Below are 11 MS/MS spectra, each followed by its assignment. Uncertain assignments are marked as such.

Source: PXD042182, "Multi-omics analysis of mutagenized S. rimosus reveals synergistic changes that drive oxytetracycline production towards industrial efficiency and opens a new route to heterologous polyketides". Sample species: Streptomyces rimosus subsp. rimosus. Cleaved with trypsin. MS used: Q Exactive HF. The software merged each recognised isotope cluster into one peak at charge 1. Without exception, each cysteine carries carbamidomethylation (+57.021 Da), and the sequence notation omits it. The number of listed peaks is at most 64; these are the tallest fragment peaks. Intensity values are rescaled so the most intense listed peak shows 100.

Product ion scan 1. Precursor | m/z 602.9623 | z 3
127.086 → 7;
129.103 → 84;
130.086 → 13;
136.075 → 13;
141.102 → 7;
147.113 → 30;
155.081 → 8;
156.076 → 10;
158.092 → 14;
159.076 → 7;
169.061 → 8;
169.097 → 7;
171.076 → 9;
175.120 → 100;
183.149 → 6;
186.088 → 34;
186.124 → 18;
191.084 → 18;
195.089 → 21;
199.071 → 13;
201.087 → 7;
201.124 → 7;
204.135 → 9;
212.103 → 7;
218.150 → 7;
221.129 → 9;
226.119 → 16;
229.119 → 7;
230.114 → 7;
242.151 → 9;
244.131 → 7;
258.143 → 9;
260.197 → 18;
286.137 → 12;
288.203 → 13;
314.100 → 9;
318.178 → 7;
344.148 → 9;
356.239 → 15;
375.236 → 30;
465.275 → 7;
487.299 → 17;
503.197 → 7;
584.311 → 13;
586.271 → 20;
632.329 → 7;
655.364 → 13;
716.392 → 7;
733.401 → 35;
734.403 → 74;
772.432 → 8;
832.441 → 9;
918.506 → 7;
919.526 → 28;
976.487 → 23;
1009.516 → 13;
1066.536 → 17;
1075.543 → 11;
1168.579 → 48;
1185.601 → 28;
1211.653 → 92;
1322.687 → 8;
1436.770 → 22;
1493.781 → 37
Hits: {"(+26)-DGDGPQPADRPGTITQR": "35%"}
Peaks accounted for:
127.086 → 7 <unknown>;
129.103 → 84 <unknown>;
130.086 → 13 <unknown>;
136.075 → 13 <unknown>;
141.102 → 7 <unknown>;
147.113 → 30 <unknown>;
155.081 → 8 <unknown>;
156.076 → 10 <unknown>;
158.092 → 14 <y1-17>;
159.076 → 7 <unknown>;
169.061 → 8 <unknown>;
169.097 → 7 <unknown>;
171.076 → 9 <a2>;
175.120 → 100 <y1>;
183.149 → 6 <unknown>;
186.088 → 34 <unknown>;
186.124 → 18 <unknown>;
191.084 → 18 <unknown>;
195.089 → 21 <unknown>;
199.071 → 13 <b2>;
201.087 → 7 <unknown>;
201.124 → 7 <unknown>;
204.135 → 9 <unknown>;
212.103 → 7 <unknown>;
218.150 → 7 <unknown>;
221.129 → 9 <unknown>;
226.119 → 16 <unknown>;
229.119 → 7 <unknown>;
230.114 → 7 <unknown>;
242.151 → 9 <unknown>;
244.131 → 7 <unknown>;
258.143 → 9 <unknown>;
260.197 → 18 <unknown>;
286.137 → 12 <unknown>;
288.203 → 13 <unknown>;
314.100 → 9 <b3>;
318.178 → 7 <unknown>;
344.148 → 9 <unknown>;
356.239 → 15 <unknown>;
375.236 → 30 <unknown>;
465.275 → 7 <unknown>;
487.299 → 17 <unknown>;
503.197 → 7 <unknown>;
584.311 → 13 <unknown>;
586.271 → 20 <b12-18^2>;
632.329 → 7 <unknown>;
655.364 → 13 <unknown>;
716.392 → 7 <unknown>;
733.401 → 35 <unknown>;
734.403 → 74 <unknown>;
772.432 → 8 <y7>;
832.441 → 9 <unknown>;
918.506 → 7 <unknown>;
919.526 → 28 <unknown>;
976.487 → 23 <unknown>;
1009.516 → 13 <unknown>;
1066.536 → 17 <unknown>;
1075.543 → 11 <unknown>;
1168.579 → 48 <unknown>;
1185.601 → 28 <unknown>;
1211.653 → 92 <y11>;
1322.687 → 8 <y12-17>;
1436.770 → 22 <y13>;
1493.781 → 37 <y14>

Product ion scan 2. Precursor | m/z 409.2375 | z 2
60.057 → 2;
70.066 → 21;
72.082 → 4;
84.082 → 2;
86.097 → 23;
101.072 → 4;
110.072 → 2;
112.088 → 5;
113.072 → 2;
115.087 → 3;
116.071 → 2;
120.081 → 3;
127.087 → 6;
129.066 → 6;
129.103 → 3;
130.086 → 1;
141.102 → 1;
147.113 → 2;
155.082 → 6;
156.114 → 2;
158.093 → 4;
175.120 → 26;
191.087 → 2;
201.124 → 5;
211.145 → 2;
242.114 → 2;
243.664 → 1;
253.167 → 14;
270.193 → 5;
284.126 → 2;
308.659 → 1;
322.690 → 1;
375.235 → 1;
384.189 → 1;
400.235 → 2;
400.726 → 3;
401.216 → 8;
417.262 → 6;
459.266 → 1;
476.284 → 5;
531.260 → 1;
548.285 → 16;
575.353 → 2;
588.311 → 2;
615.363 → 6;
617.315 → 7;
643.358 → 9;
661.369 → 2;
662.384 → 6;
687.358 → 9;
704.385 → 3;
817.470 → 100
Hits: {"GPSVTLSR at M+1": "90%"}
Peaks accounted for:
60.057 → 2 <unknown>;
70.066 → 21 <imm(P)>;
72.082 → 4 <imm(V)>;
84.082 → 2 <unknown>;
86.097 → 23 <imm(L/I)>;
101.072 → 4 <unknown>;
110.072 → 2 <unknown>;
112.088 → 5 <imm(R-17)>;
113.072 → 2 <unknown>;
115.087 → 3 <unknown>;
116.071 → 2 <unknown>;
120.081 → 3 <unknown>;
127.087 → 6 <a2>;
129.066 → 6 <unknown>;
129.103 → 3 <unknown>;
130.086 → 1 <unknown>;
141.102 → 1 <unknown>;
147.113 → 2 <unknown>;
155.082 → 6 <b2>;
156.114 → 2 <unknown>;
158.093 → 4 <y1-17>;
175.120 → 26 <y1>;
191.087 → 2 <unknown>;
201.124 → 5 <unknown>;
211.145 → 2 <unknown>;
242.114 → 2 <b3>;
243.664 → 1 <unknown>;
253.167 → 14 <unknown>;
270.193 → 5 <unknown>;
284.126 → 2 <unknown>;
308.659 → 1 <unknown>;
322.690 → 1 <y6-18^2>;
375.235 → 1 <y3>;
384.189 → 1 <unknown>;
400.235 → 2 <unknown>;
400.726 → 3 <unknown>;
401.216 → 8 <unknown>;
417.262 → 6 <unknown>;
459.266 → 1 <unknown>;
476.284 → 5 <y4>;
531.260 → 1 <unknown>;
548.285 → 16 <unknown>;
575.353 → 2 <y5>;
588.311 → 2 <unknown>;
615.363 → 6 <unknown>;
617.315 → 7 <unknown>;
643.358 → 9 <unknown>;
661.369 → 2 <unknown>;
662.384 → 6 <y6>;
687.358 → 9 <unknown>;
704.385 → 3 <unknown>;
817.470 → 100 <unknown>

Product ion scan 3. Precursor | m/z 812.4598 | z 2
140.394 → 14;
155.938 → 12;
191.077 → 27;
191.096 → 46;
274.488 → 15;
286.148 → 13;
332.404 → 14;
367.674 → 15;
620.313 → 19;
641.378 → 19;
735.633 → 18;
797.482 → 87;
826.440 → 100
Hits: unassigned

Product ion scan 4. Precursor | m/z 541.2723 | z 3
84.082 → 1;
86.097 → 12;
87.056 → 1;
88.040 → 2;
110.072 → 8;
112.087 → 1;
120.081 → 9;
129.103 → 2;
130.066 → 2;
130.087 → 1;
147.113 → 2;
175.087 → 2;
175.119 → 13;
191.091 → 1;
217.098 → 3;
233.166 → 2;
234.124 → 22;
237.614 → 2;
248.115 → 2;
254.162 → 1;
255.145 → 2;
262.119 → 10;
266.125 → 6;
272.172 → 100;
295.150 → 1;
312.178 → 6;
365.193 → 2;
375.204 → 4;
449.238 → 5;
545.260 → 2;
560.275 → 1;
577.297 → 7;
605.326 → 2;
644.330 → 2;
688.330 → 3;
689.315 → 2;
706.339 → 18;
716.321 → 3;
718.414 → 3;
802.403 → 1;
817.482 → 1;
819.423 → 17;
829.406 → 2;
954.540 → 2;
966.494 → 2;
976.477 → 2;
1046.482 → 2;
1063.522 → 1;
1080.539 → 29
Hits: {"HAGAHAVLYTGGSHSR at M+1": "50%"}
Peaks accounted for:
84.082 → 1 <unknown>;
86.097 → 12 <imm(L/I)>;
87.056 → 1 <unknown>;
88.040 → 2 <unknown>;
110.072 → 8 <imm(H)>;
112.087 → 1 <imm(R-17)>;
120.081 → 9 <unknown>;
129.103 → 2 <unknown>;
130.066 → 2 <unknown>;
130.087 → 1 <unknown>;
147.113 → 2 <unknown>;
175.087 → 2 <unknown>;
175.119 → 13 <y1>;
191.091 → 1 <b2-18>;
217.098 → 3 <unknown>;
233.166 → 2 <unknown>;
234.124 → 22 <unknown>;
237.614 → 2 <b5^2>;
248.115 → 2 <b3-18>;
254.162 → 1 <unknown>;
255.145 → 2 <unknown>;
262.119 → 10 <unknown>;
266.125 → 6 <b3>;
272.172 → 100 <unknown>;
295.150 → 1 <unknown>;
312.178 → 6 <unknown>;
365.193 → 2 <unknown>;
375.204 → 4 <unknown>;
449.238 → 5 <unknown>;
545.260 → 2 <b6>;
560.275 → 1 <unknown>;
577.297 → 7 <unknown>;
605.326 → 2 <unknown>;
644.330 → 2 <b7>;
688.330 → 3 <unknown>;
689.315 → 2 <unknown>;
706.339 → 18 <unknown>;
716.321 → 3 <unknown>;
718.414 → 3 <unknown>;
802.403 → 1 <unknown>;
817.482 → 1 <unknown>;
819.423 → 17 <unknown>;
829.406 → 2 <unknown>;
954.540 → 2 <unknown>;
966.494 → 2 <unknown>;
976.477 → 2 <unknown>;
1046.482 → 2 <unknown>;
1063.522 → 1 <unknown>;
1080.539 → 29 <unknown>

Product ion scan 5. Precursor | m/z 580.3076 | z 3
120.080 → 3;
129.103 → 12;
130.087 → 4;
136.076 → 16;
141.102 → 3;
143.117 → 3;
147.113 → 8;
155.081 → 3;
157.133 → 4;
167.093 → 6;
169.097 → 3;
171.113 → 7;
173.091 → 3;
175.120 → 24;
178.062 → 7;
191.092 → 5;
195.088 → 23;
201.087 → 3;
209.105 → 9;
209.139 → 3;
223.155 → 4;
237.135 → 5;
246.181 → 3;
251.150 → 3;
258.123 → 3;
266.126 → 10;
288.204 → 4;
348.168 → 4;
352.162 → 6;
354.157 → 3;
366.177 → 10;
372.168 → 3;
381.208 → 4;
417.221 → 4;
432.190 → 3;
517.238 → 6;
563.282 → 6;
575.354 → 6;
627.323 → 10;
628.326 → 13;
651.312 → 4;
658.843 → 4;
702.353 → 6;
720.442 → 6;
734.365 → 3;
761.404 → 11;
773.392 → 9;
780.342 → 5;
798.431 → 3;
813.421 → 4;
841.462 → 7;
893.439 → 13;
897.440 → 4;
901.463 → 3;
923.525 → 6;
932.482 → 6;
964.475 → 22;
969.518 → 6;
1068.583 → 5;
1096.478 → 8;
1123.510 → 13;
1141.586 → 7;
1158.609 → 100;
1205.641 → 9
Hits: {"IGAYQHVQEHLVTSR at M+1": "99%"}
Peaks accounted for:
120.080 → 3 <unknown>;
129.103 → 12 <unknown>;
130.087 → 4 <unknown>;
136.076 → 16 <imm(Y)>;
141.102 → 3 <unknown>;
143.117 → 3 <a2>;
147.113 → 8 <unknown>;
155.081 → 3 <unknown>;
157.133 → 4 <unknown>;
167.093 → 6 <unknown>;
169.097 → 3 <unknown>;
171.113 → 7 <b2>;
173.091 → 3 <unknown>;
175.120 → 24 <y1>;
178.062 → 7 <unknown>;
191.092 → 5 <unknown>;
195.088 → 23 <unknown>;
201.087 → 3 <unknown>;
209.105 → 9 <unknown>;
209.139 → 3 <unknown>;
223.155 → 4 <unknown>;
237.135 → 5 <unknown>;
246.181 → 3 <unknown>;
251.150 → 3 <unknown>;
258.123 → 3 <unknown>;
266.126 → 10 <unknown>;
288.204 → 4 <unknown>;
348.168 → 4 <unknown>;
352.162 → 6 <unknown>;
354.157 → 3 <unknown>;
366.177 → 10 <unknown>;
372.168 → 3 <unknown>;
381.208 → 4 <unknown>;
417.221 → 4 <unknown>;
432.190 → 3 <unknown>;
517.238 → 6 <unknown>;
563.282 → 6 <unknown>;
575.354 → 6 <y5>;
627.323 → 10 <unknown>;
628.326 → 13 <unknown>;
651.312 → 4 <unknown>;
658.843 → 4 <y11-17^2>;
702.353 → 6 <unknown>;
720.442 → 6 <unknown>;
734.365 → 3 <unknown>;
761.404 → 11 <unknown>;
773.392 → 9 <b14-18^2>;
780.342 → 5 <unknown>;
798.431 → 3 <unknown>;
813.421 → 4 <unknown>;
841.462 → 7 <y7>;
893.439 → 13 <unknown>;
897.440 → 4 <unknown>;
901.463 → 3 <unknown>;
923.525 → 6 <unknown>;
932.482 → 6 <unknown>;
964.475 → 22 <unknown>;
969.518 → 6 <y8>;
1068.583 → 5 <y9>;
1096.478 → 8 <unknown>;
1123.510 → 13 <unknown>;
1141.586 → 7 <unknown>;
1158.609 → 100 <unknown>;
1205.641 → 9 <y10>

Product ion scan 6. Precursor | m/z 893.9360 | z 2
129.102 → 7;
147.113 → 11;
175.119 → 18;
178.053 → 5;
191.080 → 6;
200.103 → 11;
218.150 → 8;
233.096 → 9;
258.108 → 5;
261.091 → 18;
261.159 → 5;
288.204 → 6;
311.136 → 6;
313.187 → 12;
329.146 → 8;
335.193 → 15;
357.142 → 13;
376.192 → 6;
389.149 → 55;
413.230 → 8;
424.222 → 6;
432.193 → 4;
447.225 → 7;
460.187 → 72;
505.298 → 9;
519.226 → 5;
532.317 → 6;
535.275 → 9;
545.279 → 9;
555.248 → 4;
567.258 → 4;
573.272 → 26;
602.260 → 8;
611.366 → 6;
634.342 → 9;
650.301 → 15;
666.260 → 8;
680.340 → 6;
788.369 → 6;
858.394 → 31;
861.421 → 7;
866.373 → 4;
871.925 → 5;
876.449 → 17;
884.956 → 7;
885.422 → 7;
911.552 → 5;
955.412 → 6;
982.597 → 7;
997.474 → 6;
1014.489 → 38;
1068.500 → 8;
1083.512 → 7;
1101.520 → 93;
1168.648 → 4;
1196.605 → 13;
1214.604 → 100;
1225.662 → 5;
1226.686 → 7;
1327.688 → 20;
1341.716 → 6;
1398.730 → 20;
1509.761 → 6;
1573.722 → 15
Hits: {"MEQAIISGVAHDTSEAK": "99%"}
Peaks accounted for:
129.102 → 7 <y1-18>;
147.113 → 11 <y1>;
175.119 → 18 <unknown>;
178.053 → 5 <unknown>;
191.080 → 6 <unknown>;
200.103 → 11 <int. QA>;
218.150 → 8 <y2>;
233.096 → 9 <a2>;
258.108 → 5 <int. EQ>;
261.091 → 18 <b2>;
261.159 → 5 <unknown>;
288.204 → 6 <unknown>;
311.136 → 6 <int. EQA-18>;
313.187 → 12 <int. QAI>;
329.146 → 8 <int. EQA>;
335.193 → 15 <unknown>;
357.142 → 13 <unknown>;
376.192 → 6 <unknown>;
389.149 → 55 <b3>;
413.230 → 8 <unknown>;
424.222 → 6 <unknown>;
432.193 → 4 <a4>;
447.225 → 7 <unknown>;
460.187 → 72 <b4>;
505.298 → 9 <unknown>;
519.226 → 5 <unknown>;
532.317 → 6 <unknown>;
535.275 → 9 <y5>;
545.279 → 9 <a5>;
555.248 → 4 <unknown>;
567.258 → 4 <unknown>;
573.272 → 26 <b5>;
602.260 → 8 <unknown>;
611.366 → 6 <unknown>;
634.342 → 9 <unknown>;
650.301 → 15 <y6>;
666.260 → 8 <unknown>;
680.340 → 6 <unknown>;
788.369 → 6 <unknown>;
858.394 → 31 <y8>;
861.421 → 7 <unknown>;
866.373 → 4 <unknown>;
871.925 → 5 <unknown>;
876.449 → 17 <unknown>;
884.956 → 7 <unknown>;
885.422 → 7 <prec-17^2>;
911.552 → 5 <unknown>;
955.412 → 6 <unknown>;
982.597 → 7 <unknown>;
997.474 → 6 <unknown>;
1014.489 → 38 <y10>;
1068.500 → 8 <unknown>;
1083.512 → 7 <y11-18>;
1101.520 → 93 <y11>;
1168.648 → 4 <unknown>;
1196.605 → 13 <unknown>;
1214.604 → 100 <y12>;
1225.662 → 5 <unknown>;
1226.686 → 7 <unknown>;
1327.688 → 20 <y13>;
1341.716 → 6 <unknown>;
1398.730 → 20 <y14>;
1509.761 → 6 <y15-17>;
1573.722 → 15 <unknown>

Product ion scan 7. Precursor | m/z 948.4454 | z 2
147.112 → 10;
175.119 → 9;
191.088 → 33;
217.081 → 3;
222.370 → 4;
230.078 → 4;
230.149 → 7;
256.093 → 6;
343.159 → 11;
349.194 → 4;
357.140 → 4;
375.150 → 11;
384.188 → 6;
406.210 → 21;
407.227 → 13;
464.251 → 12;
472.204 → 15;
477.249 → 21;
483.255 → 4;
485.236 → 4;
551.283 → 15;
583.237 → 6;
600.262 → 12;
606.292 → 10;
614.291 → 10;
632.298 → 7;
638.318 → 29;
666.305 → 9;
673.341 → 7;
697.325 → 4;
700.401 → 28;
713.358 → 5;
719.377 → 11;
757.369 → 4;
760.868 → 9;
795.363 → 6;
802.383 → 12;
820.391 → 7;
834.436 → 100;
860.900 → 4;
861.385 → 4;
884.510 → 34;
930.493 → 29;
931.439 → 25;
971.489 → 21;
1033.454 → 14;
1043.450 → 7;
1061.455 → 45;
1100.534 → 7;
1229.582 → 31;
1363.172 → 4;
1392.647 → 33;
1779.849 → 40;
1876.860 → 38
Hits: {"DTGTKYEEHPVSSGPYK at M+1": "99%"}
Peaks accounted for:
147.112 → 10 <y1>;
175.119 → 9 <unknown>;
191.088 → 33 <unknown>;
217.081 → 3 <b2>;
222.370 → 4 <unknown>;
230.078 → 4 <unknown>;
230.149 → 7 <int. TK>;
256.093 → 6 <b3-18>;
343.159 → 11 <unknown>;
349.194 → 4 <unknown>;
357.140 → 4 <b4-18>;
375.150 → 11 <b4>;
384.188 → 6 <unknown>;
406.210 → 21 <unknown>;
407.227 → 13 <y3>;
464.251 → 12 <y4>;
472.204 → 15 <unknown>;
477.249 → 21 <y9-18^2>;
483.255 → 4 <unknown>;
485.236 → 4 <b5-18>;
551.283 → 15 <y5>;
583.237 → 6 <unknown>;
600.262 → 12 <unknown>;
606.292 → 10 <y11-18^2>;
614.291 → 10 <unknown>;
632.298 → 7 <unknown>;
638.318 → 29 <y6>;
666.305 → 9 <b6>;
673.341 → 7 <unknown>;
697.325 → 4 <unknown>;
700.401 → 28 <unknown>;
713.358 → 5 <unknown>;
719.377 → 11 <y7-18>;
757.369 → 4 <unknown>;
760.868 → 9 <y13^2>;
795.363 → 6 <b7>;
802.383 → 12 <y14-18^2>;
820.391 → 7 <unknown>;
834.436 → 100 <y8>;
860.900 → 4 <unknown>;
861.385 → 4 <unknown>;
884.510 → 34 <unknown>;
930.493 → 29 <unknown>;
931.439 → 25 <unknown>;
971.489 → 21 <y9>;
1033.454 → 14 <a9>;
1043.450 → 7 <b9-18>;
1061.455 → 45 <b9>;
1100.534 → 7 <y10>;
1229.582 → 31 <y11>;
1363.172 → 4 <unknown>;
1392.647 → 33 <y12>;
1779.849 → 40 <y16>;
1876.860 → 38 <unknown>

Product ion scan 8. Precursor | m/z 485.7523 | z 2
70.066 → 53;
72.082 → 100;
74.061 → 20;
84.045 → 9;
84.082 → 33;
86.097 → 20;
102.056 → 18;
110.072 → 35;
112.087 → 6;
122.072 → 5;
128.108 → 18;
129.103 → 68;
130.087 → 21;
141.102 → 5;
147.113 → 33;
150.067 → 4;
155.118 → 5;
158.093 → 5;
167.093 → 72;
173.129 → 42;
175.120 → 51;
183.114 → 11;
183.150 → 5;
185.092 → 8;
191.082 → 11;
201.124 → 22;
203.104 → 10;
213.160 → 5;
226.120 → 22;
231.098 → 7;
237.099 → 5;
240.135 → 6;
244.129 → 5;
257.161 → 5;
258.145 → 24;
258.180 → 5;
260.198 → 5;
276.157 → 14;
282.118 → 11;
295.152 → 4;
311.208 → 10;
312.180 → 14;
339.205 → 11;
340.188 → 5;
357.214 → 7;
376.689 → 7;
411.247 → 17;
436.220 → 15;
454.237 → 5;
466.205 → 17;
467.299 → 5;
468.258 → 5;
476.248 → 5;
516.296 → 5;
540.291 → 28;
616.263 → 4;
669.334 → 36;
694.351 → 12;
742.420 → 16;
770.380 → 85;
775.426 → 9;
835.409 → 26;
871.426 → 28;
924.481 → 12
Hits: {"VTTEEVHR": "99%"}
Peaks accounted for:
70.066 → 53 <unknown>;
72.082 → 100 <imm(V)>;
74.061 → 20 <imm(T)>;
84.045 → 9 <imm(E-18)>;
84.082 → 33 <unknown>;
86.097 → 20 <unknown>;
102.056 → 18 <imm(E)>;
110.072 → 35 <imm(H)>;
112.087 → 6 <imm(R-17)>;
122.072 → 5 <unknown>;
128.108 → 18 <unknown>;
129.103 → 68 <unknown>;
130.087 → 21 <unknown>;
141.102 → 5 <unknown>;
147.113 → 33 <unknown>;
150.067 → 4 <unknown>;
155.118 → 5 <unknown>;
158.093 → 5 <y1-17>;
167.093 → 72 <unknown>;
173.129 → 42 <a2>;
175.120 → 51 <y1>;
183.114 → 11 <b2-18>;
183.150 → 5 <unknown>;
185.092 → 8 <int. TT-18>;
191.082 → 11 <unknown>;
201.124 → 22 <b2>;
203.104 → 10 <int. TT>;
213.160 → 5 <unknown>;
226.120 → 22 <unknown>;
231.098 → 7 <int. TE>;
237.099 → 5 <unknown>;
240.135 → 6 <unknown>;
244.129 → 5 <unknown>;
257.161 → 5 <unknown>;
258.145 → 24 <unknown>;
258.180 → 5 <unknown>;
260.198 → 5 <unknown>;
276.157 → 14 <unknown>;
282.118 → 11 <unknown>;
295.152 → 4 <y2-17>;
311.208 → 10 <unknown>;
312.180 → 14 <y2>;
339.205 → 11 <unknown>;
340.188 → 5 <unknown>;
357.214 → 7 <unknown>;
376.689 → 7 <y6-18^2>;
411.247 → 17 <y3>;
436.220 → 15 <y7^2>;
454.237 → 5 <unknown>;
466.205 → 17 <unknown>;
467.299 → 5 <unknown>;
468.258 → 5 <unknown>;
476.248 → 5 <unknown>;
516.296 → 5 <unknown>;
540.291 → 28 <y4>;
616.263 → 4 <unknown>;
669.334 → 36 <y5>;
694.351 → 12 <unknown>;
742.420 → 16 <unknown>;
770.380 → 85 <y6>;
775.426 → 9 <unknown>;
835.409 → 26 <unknown>;
871.426 → 28 <y7>;
924.481 → 12 <unknown>

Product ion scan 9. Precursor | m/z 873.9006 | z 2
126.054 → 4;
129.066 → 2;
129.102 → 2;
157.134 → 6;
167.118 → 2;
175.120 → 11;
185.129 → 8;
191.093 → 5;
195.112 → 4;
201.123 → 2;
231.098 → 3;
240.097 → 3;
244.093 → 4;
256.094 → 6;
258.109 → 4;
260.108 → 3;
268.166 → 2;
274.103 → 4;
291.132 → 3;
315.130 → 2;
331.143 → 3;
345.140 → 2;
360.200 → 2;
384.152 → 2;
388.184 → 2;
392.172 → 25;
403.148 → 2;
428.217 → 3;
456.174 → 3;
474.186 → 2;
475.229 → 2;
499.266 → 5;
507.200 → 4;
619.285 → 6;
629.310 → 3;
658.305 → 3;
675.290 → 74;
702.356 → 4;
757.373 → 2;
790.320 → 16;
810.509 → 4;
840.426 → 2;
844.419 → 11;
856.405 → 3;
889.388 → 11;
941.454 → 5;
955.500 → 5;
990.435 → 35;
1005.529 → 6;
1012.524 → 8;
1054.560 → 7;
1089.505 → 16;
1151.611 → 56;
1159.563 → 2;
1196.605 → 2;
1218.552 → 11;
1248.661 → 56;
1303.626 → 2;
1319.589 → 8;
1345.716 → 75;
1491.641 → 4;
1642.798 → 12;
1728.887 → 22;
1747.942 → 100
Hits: {"LAAGDTEVTVDPAN(deam)GCR": "99%"}
Peaks accounted for:
126.054 → 4 <unknown>;
129.066 → 2 <unknown>;
129.102 → 2 <unknown>;
157.134 → 6 <a2>;
167.118 → 2 <b2-18>;
175.120 → 11 <y1>;
185.129 → 8 <b2>;
191.093 → 5 <unknown>;
195.112 → 4 <unknown>;
201.123 → 2 <unknown>;
231.098 → 3 <unknown>;
240.097 → 3 <unknown>;
244.093 → 4 <int. AGD>;
256.094 → 6 <int. GDT-18>;
258.109 → 4 <unknown>;
260.108 → 3 <unknown>;
268.166 → 2 <unknown>;
274.103 → 4 <int. GDT>;
291.132 → 3 <unknown>;
315.130 → 2 <int. AAGD>;
331.143 → 3 <unknown>;
345.140 → 2 <int. AGDT>;
360.200 → 2 <unknown>;
384.152 → 2 <unknown>;
388.184 → 2 <unknown>;
392.172 → 25 <y3>;
403.148 → 2 <int. GDTE>;
428.217 → 3 <b5>;
456.174 → 3 <unknown>;
474.186 → 2 <unknown>;
475.229 → 2 <unknown>;
499.266 → 5 <unknown>;
507.200 → 4 <y4>;
619.285 → 6 <unknown>;
629.310 → 3 <unknown>;
658.305 → 3 <b7>;
675.290 → 74 <y6>;
702.356 → 4 <unknown>;
757.373 → 2 <b8>;
790.320 → 16 <y7>;
810.509 → 4 <unknown>;
840.426 → 2 <unknown>;
844.419 → 11 <unknown>;
856.405 → 3 <unknown>;
889.388 → 11 <y8>;
941.454 → 5 <unknown>;
955.500 → 5 <unknown>;
990.435 → 35 <y9>;
1005.529 → 6 <unknown>;
1012.524 → 8 <unknown>;
1054.560 → 7 <unknown>;
1089.505 → 16 <y10>;
1151.611 → 56 <unknown>;
1159.563 → 2 <unknown>;
1196.605 → 2 <unknown>;
1218.552 → 11 <y11>;
1248.661 → 56 <unknown>;
1303.626 → 2 <unknown>;
1319.589 → 8 <y12>;
1345.716 → 75 <unknown>;
1491.641 → 4 <y14>;
1642.798 → 12 <unknown>;
1728.887 → 22 <unknown>;
1747.942 → 100 <unknown>

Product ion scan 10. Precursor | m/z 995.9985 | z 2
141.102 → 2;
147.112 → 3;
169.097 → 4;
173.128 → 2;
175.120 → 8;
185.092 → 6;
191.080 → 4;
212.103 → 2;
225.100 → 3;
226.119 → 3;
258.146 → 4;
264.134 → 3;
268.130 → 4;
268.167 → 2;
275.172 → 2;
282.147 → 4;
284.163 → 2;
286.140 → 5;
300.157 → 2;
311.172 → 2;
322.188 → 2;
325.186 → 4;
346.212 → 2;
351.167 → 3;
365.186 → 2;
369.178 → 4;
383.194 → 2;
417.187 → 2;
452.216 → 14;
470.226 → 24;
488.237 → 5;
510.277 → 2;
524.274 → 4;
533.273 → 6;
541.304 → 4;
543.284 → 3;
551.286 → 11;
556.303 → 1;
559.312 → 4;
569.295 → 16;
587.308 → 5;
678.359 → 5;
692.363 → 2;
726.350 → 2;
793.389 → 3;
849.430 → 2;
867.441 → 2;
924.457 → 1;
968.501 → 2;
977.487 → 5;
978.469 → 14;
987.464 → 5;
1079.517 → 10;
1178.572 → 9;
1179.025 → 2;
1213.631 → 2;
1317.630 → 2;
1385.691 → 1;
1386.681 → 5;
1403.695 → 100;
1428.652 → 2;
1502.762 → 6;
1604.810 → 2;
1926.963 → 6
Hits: {"SPTTTVPQVTGQDFNAAQK at M+1": "99%"}
Peaks accounted for:
141.102 → 2 <unknown>;
147.112 → 3 <y1>;
169.097 → 4 <unknown>;
173.128 → 2 <unknown>;
175.120 → 8 <unknown>;
185.092 → 6 <b2>;
191.080 → 4 <unknown>;
212.103 → 2 <unknown>;
225.100 → 3 <unknown>;
226.119 → 3 <int. PQ>;
258.146 → 4 <a3>;
264.134 → 3 <unknown>;
268.130 → 4 <b3-18>;
268.167 → 2 <unknown>;
275.172 → 2 <y2>;
282.147 → 4 <int. PTT-18>;
284.163 → 2 <unknown>;
286.140 → 5 <b3>;
300.157 → 2 <int. PTT>;
311.172 → 2 <unknown>;
322.188 → 2 <unknown>;
325.186 → 4 <int. VPQ>;
346.212 → 2 <y3>;
351.167 → 3 <unknown>;
365.186 → 2 <unknown>;
369.178 → 4 <b4-18>;
383.194 → 2 <unknown>;
417.187 → 2 <unknown>;
452.216 → 14 <unknown>;
470.226 → 24 <b5-18>;
488.237 → 5 <b5>;
510.277 → 2 <unknown>;
524.274 → 4 <unknown>;
533.273 → 6 <unknown>;
541.304 → 4 <unknown>;
543.284 → 3 <unknown>;
551.286 → 11 <unknown>;
556.303 → 1 <unknown>;
559.312 → 4 <a6>;
569.295 → 16 <b6-18>;
587.308 → 5 <b6>;
678.359 → 5 <y6>;
692.363 → 2 <unknown>;
726.350 → 2 <unknown>;
793.389 → 3 <y7>;
849.430 → 2 <unknown>;
867.441 → 2 <unknown>;
924.457 → 1 <unknown>;
968.501 → 2 <unknown>;
977.487 → 5 <unknown>;
978.469 → 14 <y9>;
987.464 → 5 <unknown>;
1079.517 → 10 <y10>;
1178.572 → 9 <y11>;
1179.025 → 2 <unknown>;
1213.631 → 2 <unknown>;
1317.630 → 2 <unknown>;
1385.691 → 1 <y13-18>;
1386.681 → 5 <y13-17>;
1403.695 → 100 <y13>;
1428.652 → 2 <unknown>;
1502.762 → 6 <y14>;
1604.810 → 2 <unknown>;
1926.963 → 6 <unknown>

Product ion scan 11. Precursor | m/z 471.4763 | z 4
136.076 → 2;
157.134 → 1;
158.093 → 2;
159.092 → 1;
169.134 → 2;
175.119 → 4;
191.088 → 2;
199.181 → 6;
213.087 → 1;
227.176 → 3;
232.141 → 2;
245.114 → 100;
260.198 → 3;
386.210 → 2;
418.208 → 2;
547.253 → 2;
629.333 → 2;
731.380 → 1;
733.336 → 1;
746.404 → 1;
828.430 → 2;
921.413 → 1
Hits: {"IAGPYHSVHSTWEGEGR": "90%"}
Peaks accounted for:
136.076 → 2 <imm(Y)>;
157.134 → 1 <a2>;
158.093 → 2 <y1-17>;
159.092 → 1 <imm(W)>;
169.134 → 2 <unknown>;
175.119 → 4 <y1>;
191.088 → 2 <unknown>;
199.181 → 6 <unknown>;
213.087 → 1 <unknown>;
227.176 → 3 <unknown>;
232.141 → 2 <y2>;
245.114 → 100 <unknown>;
260.198 → 3 <unknown>;
386.210 → 2 <unknown>;
418.208 → 2 <y4>;
547.253 → 2 <y5>;
629.333 → 2 <unknown>;
731.380 → 1 <unknown>;
733.336 → 1 <y6>;
746.404 → 1 <unknown>;
828.430 → 2 <unknown>;
921.413 → 1 <y8>